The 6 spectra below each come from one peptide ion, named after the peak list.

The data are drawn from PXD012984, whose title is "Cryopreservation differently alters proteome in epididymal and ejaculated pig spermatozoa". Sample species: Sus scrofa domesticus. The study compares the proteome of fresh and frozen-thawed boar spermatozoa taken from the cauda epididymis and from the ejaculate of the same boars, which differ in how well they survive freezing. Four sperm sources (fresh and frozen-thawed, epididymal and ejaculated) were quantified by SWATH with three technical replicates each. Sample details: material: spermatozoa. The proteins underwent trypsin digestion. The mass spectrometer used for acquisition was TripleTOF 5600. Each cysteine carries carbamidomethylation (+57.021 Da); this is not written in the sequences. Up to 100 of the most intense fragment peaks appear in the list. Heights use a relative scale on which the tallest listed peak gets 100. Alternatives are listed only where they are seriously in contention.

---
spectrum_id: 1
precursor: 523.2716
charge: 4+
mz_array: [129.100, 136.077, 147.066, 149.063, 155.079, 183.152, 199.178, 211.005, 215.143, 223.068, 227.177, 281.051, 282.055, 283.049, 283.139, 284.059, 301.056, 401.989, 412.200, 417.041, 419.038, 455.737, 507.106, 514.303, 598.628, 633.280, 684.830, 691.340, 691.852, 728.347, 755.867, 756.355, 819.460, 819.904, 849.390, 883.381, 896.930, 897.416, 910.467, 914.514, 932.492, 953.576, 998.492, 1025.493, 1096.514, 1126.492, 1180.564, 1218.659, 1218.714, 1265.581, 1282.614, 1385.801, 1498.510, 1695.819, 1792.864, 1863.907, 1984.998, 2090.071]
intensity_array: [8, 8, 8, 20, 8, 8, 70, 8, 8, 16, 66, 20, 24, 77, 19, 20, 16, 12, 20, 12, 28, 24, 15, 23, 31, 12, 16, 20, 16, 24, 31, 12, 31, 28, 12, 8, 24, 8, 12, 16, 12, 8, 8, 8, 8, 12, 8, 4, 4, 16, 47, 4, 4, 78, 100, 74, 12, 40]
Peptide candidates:
  LLAPGQEVWADKYCQRR - confident
Formula: C92H144N28O26S; Matched intensity: 53%; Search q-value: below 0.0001; Measured neutral mass: 2089.057 Da; Order not fixed by the main ion series: K12-R17
Marked peaks: {"1792.864": "y(14)", "1695.819": "y(13)", "1863.907": "y(15)", "199.178": "a(2)", "227.177": "b(2)", "1282.614": "y(9)", "2090.071": "precursor", "755.867": "y(11)++", "819.904": "y(12)++", "455.737": "y(6)++", "896.930": "y(14)++", "691.340": "y(10)++", "283.139": "int. PGQ", "1265.581": "y(9)-NH3", "910.467": "y(6)", "136.077": "immonium Y", "1025.493": "y(7)", "1096.514": "y(8)"}

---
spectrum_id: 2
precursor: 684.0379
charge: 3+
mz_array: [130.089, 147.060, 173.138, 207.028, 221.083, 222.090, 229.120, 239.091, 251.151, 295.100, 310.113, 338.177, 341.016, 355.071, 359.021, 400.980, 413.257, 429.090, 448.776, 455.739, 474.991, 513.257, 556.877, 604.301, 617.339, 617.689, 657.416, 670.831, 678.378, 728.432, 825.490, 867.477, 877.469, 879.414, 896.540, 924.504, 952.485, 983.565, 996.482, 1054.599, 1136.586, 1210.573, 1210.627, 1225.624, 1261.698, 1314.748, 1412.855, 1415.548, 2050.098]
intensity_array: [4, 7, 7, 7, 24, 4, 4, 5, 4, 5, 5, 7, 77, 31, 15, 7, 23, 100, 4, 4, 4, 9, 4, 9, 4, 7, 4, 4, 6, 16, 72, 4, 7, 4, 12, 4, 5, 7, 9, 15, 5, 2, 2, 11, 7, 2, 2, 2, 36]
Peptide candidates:
  SLHGDKVGTTASAPATRPVGK - probable
Formula: C87H148N28O29; Matched intensity: 39%; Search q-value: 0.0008; Measured neutral mass: 2049.092 Da; Order not fixed by the main ion series: S1-L2, G4-T10, T16-G20
Marked peaks: {"825.490": "y(8)", "2050.098": "precursor", "413.257": "y(8)++", "728.432": "y(7)", "1054.599": "y(11)", "896.540": "y(9)", "1225.624": "b(13)", "604.301": "b(13)-H2O++", "877.469": "b(9)-H2O", "983.565": "y(10)", "338.177": "b(3)", "1136.586": "b(12)-H2O", "310.113": "int. HGD", "952.485": "b(20)++", "448.776": "y(9)++", "617.339": "y(19)+++", "657.416": "y(6)"}

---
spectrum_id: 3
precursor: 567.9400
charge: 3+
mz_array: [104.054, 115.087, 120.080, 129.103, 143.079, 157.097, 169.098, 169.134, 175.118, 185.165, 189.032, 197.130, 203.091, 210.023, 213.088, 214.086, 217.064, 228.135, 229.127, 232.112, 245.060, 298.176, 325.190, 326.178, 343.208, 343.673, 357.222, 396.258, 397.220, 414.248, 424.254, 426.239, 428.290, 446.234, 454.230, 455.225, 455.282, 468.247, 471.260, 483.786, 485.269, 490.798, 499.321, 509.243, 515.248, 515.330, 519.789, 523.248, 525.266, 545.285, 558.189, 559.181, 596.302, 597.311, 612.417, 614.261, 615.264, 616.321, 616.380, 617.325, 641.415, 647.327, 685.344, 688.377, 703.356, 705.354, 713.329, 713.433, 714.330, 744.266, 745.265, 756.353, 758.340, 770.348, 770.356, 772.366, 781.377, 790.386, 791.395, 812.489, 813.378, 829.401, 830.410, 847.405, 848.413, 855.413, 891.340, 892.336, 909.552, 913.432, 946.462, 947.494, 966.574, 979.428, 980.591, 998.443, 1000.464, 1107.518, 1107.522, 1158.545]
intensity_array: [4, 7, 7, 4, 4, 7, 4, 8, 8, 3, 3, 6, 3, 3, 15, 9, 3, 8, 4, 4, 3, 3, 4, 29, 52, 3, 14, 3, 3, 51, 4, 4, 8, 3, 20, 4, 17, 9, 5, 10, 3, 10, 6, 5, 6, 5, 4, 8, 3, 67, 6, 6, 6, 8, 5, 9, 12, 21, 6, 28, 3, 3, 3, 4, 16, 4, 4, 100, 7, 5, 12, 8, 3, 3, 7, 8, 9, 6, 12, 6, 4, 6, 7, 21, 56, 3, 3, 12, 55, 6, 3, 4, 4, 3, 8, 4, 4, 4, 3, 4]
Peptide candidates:
  AAPDLQCVGSSAMAPAR - confident
Formula: C69H116N22O24S2; Matched intensity: 37%; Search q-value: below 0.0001; Measured neutral mass: 1700.798 Da; Order not fixed by the main ion series: P3-L5, P15-A16
Marked peaks: {"545.285": "y(5)", "343.208": "y(3)", "414.248": "y(4)", "326.178": "y(3)-NH3", "847.405": "y(9)", "616.321": "y(6)", "454.230": "int. PDLQ", "703.356": "y(7)", "468.247": "b(5)", "614.261": "int. PDLQC", "175.118": "y(1)", "772.366": "y(8)-H2O", "115.087": "a(2)", "830.410": "y(9)-H2O isotope", "829.401": "y(9)-H2O", "790.386": "y(8)", "596.302": "b(6)", "143.079": "b(2)", "713.329": "int. PDLQCV", "229.127": "y(2)-NH3", "104.054": "immonium M", "343.673": "y(7)-NH3++", "397.220": "y(4)-NH3", "855.413": "b(8)", "946.462": "y(10)", "685.344": "y(7)-H2O"}

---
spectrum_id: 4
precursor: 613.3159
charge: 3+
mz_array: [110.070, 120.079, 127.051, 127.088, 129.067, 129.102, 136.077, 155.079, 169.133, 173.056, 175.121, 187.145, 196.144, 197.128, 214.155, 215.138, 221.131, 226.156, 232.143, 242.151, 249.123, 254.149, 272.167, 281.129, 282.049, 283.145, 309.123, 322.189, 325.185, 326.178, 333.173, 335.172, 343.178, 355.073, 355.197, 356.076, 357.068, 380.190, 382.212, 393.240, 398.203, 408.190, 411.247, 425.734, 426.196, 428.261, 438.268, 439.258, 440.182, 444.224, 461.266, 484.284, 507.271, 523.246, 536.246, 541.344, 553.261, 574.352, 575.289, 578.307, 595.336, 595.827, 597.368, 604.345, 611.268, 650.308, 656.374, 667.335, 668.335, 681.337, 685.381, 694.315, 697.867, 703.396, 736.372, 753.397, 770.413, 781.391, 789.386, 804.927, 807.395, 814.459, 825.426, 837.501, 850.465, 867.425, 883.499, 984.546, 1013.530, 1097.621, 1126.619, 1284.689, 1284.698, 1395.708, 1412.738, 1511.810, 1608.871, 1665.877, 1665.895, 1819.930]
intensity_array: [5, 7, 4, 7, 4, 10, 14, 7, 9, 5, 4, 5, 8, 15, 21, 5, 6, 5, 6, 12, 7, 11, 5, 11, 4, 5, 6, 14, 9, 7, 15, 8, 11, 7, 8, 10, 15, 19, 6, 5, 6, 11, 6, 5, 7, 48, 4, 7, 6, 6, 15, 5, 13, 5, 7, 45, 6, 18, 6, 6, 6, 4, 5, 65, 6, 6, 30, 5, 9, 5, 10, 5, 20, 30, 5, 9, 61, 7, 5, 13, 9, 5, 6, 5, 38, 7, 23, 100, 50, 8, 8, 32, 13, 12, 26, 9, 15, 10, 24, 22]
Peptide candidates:
  GDGPVQGTIYFELKGEK - confident
Formula: C83H128N20O27; Matched intensity: 37%; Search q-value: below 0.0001; Measured neutral mass: 1836.926 Da; Order not fixed by the main ion series: G1-D2, G15-K17
Marked peaks: {"1013.530": "y(8)", "850.465": "y(7)", "1284.689": "y(11)", "703.396": "y(6)", "1412.738": "y(12)", "697.867": "y(12)-H2O++", "574.352": "y(5)", "333.173": "y(3)", "1608.871": "y(14)", "461.266": "y(4)", "136.077": "immonium Y", "507.271": "y(8)++", "804.927": "y(14)++", "1395.708": "y(12)-NH3", "254.149": "int. GPV", "408.190": "b(5)-H2O", "129.102": "y(1)-H2O", "685.381": "y(6)-H2O", "1665.877": "y(15)", "753.397": "b(14)++", "325.185": "int. PVQ", "807.395": "b(9)-H2O", "1511.810": "y(13)", "1126.619": "y(9)", "120.079": "immonium F", "426.196": "b(5)", "536.246": "b(6)-H2O", "611.268": "b(7)", "553.261": "int. IYFE", "398.203": "a(5)", "440.182": "int. YFE", "309.123": "b(4)-H2O", "825.426": "b(9)", "173.056": "b(2)", "694.315": "b(8)-H2O", "425.734": "y(7)++"}

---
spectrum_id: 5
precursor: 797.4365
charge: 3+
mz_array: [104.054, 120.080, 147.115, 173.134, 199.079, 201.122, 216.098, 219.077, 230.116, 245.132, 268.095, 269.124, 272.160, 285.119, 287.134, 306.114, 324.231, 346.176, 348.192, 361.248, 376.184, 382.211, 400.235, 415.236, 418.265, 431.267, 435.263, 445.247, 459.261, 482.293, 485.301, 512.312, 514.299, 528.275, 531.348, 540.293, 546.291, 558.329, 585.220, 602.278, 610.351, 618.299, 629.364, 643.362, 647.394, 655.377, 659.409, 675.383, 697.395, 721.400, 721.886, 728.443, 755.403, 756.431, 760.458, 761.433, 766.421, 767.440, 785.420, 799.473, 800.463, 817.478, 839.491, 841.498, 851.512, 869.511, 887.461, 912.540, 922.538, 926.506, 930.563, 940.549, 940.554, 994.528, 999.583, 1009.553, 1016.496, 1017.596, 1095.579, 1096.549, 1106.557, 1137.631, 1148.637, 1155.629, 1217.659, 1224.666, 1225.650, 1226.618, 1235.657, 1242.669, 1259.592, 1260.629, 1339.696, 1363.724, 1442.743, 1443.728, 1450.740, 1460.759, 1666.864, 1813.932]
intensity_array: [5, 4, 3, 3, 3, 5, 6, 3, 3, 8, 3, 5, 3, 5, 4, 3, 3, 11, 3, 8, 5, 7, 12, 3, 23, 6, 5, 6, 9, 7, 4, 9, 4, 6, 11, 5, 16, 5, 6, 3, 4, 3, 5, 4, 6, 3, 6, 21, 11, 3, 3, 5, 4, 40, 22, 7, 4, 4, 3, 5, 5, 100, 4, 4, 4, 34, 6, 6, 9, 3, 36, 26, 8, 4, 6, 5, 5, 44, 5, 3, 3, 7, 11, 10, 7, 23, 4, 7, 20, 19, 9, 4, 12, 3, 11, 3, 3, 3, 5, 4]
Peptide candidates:
  TPFISPLLASQSMSIGTQIGTLK - confident
Formula: C107H180N26O33S; Matched intensity: 69%; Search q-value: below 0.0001; Measured neutral mass: 2389.288 Da; Order not fixed by the main ion series: T1-F3, P6-L7, T21-L22
Marked peaks: {"817.478": "y(8)", "1017.596": "y(10)", "756.431": "b(7)", "930.563": "y(9)", "869.511": "b(8)", "940.549": "b(9)", "418.265": "y(4)", "1224.666": "b(12)-H2O", "760.458": "y(7)", "1235.657": "y(12)", "1242.669": "b(12)", "546.291": "b(5)", "400.235": "y(8)-H2O++", "531.348": "y(5)", "1148.637": "y(11)", "346.176": "b(3)", "1442.743": "b(14)-H2O", "1155.629": "b(11)", "459.261": "b(4)", "922.538": "b(9)-H2O", "361.248": "y(3)", "1217.659": "y(12)-H2O", "1137.631": "b(11)-H2O", "912.540": "y(9)-H2O", "999.583": "y(10)-H2O", "659.409": "y(6)", "216.098": "int. SQ", "528.275": "b(5)-H2O", "445.247": "int. PFIS", "431.267": "a(4)", "104.054": "immonium M", "201.122": "y(4)-NH3++", "799.473": "y(8)-H2O", "269.124": "int. ASQ-H2O", "120.080": "immonium F", "287.134": "int. ASQ", "1225.650": "b(12)-NH3", "851.512": "b(8)-H2O", "147.115": "y(1)", "272.160": "int. LAS", "306.114": "int. SMS", "324.231": "int. PLL", "348.192": "int. FIS", "655.377": "int. PFISPL", "1363.724": "y(13)", "1443.728": "b(14)-NH3", "1460.759": "b(14)", "1450.740": "y(14)", "230.116": "int. TQ"}

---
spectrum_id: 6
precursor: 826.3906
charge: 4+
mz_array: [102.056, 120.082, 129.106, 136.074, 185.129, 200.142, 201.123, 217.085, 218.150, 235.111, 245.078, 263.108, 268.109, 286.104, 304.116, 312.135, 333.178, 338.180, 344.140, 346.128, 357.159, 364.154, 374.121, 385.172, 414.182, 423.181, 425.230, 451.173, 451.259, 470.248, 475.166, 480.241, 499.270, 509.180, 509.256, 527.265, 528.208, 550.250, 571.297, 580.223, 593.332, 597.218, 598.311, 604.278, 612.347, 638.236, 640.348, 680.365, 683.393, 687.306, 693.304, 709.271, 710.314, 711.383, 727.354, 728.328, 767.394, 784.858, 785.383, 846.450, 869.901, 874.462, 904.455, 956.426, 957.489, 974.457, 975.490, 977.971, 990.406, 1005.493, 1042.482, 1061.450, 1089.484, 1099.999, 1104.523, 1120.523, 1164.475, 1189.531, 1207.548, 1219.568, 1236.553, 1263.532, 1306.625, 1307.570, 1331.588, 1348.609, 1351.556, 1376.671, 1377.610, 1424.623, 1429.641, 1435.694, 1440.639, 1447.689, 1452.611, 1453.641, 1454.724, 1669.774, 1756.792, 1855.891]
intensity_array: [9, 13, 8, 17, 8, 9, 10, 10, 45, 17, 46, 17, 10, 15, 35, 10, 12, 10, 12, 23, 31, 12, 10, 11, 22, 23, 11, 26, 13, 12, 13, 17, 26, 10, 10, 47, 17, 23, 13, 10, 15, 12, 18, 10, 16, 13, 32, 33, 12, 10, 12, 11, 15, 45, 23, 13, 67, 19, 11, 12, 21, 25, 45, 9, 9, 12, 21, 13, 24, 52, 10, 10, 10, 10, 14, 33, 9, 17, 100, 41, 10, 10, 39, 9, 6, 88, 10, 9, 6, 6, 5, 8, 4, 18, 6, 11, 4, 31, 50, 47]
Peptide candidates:
  GPMAGILAYTEDEVVSTDFVSDTHSSIFDAK - probable
Formula: C145H220N34O52S; Matched intensity: 70%; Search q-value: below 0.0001; Measured neutral mass: 3301.533 Da; Order not fixed by the main ion series: G1-A4, A30-K31
Marked peaks: {"1207.548": "y(11)", "1348.609": "b(13)", "767.394": "y(7)", "1005.493": "y(9)", "1756.792": "y(16)", "527.265": "b(6)", "1855.891": "y(17)", "245.078": "int. ED", "711.383": "b(8)", "218.150": "y(2)", "904.455": "y(8)", "1219.568": "b(12)", "1306.625": "y(12)", "304.116": "int. STD", "680.365": "y(6)", "1120.523": "y(10)", "640.348": "b(7)", "1669.774": "y(15)", "357.159": "b(4)", "499.270": "a(6)", "874.462": "b(9)", "727.354": "y(13)++", "414.182": "b(5)", "975.490": "b(10)", "869.901": "y(16)-H2O++", "784.858": "y(14)++", "1447.689": "b(14)", "136.074": "immonium Y", "480.241": "y(4)", "1189.531": "y(11)-H2O", "286.104": "int. STD-H2O", "593.332": "y(5)", "1104.523": "b(11)", "475.166": "int. TEDE", "120.082": "immonium F", "977.971": "y(18)++", "683.393": "a(8)", "333.178": "y(3)", "846.450": "a(9)", "268.109": "b(3)-H2O", "201.123": "y(2)-NH3", "374.121": "int. EDE", "509.256": "b(6)-H2O", "1042.482": "y(19)++", "604.278": "y(11)++", "1099.999": "y(20)++", "102.056": "immonium E", "957.489": "b(10)-H2O", "1435.694": "y(13)-H2O", "185.129": "int. LA", "1429.641": "b(14)-H2O"}